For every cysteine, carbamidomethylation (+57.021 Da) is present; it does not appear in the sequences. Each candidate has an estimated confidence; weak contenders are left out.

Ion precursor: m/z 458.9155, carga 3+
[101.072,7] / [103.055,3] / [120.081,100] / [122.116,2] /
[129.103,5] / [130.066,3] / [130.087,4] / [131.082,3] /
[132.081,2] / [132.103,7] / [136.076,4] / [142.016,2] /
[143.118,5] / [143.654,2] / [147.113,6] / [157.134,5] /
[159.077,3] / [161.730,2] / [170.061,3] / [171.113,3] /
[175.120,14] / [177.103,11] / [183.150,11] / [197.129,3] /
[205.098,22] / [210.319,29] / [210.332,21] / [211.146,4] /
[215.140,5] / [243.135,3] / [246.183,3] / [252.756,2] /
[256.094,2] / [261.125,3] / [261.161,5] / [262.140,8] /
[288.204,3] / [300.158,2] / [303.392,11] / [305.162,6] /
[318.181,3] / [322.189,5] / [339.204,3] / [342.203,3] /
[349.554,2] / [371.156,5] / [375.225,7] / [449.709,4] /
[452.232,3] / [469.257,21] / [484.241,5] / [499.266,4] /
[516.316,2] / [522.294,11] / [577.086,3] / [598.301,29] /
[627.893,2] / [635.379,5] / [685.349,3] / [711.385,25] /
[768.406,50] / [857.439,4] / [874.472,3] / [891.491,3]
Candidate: ASDPIQQLFLDK
Certainty: very high
Competing matches: nothing close
Chemical formula: C62H99N15O20
Mass error: +4.1 ppm
Intensity explained: 33%
Backbone bonds with an ion: 8 of 11
Fragment annotation: 101.072 immonium Q | 120.081 immonium F | 129.103 y1-H2O | 130.087 y1-NH3 | 131.082 a2 | 147.113 y1 | 159.077 b2 | 256.094 b3-H2O | 262.140 y2 | 339.204 internal-PIQ | 371.156 b4 | 375.225 y3 | 484.241 b5 | 522.294 y4 | 635.379 y5 | 874.472 y7-NH3 | 891.491 y7
Looks chimeric with: FGLEFFR (2+, m/z 458.24): 175.120 y1 | 205.098 b2 | 318.181 b3 | 322.189 y2 | 469.257 y3 | 598.301 y4 | 711.385 y5 | 768.406 y6

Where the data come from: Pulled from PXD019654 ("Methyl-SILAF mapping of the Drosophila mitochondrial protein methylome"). Sample source (organism): Drosophila melanogaster. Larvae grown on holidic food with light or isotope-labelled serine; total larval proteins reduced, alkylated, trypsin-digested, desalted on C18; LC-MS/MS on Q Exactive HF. Proteolytic enzyme: trypsin. Which fragmentation method? HCD.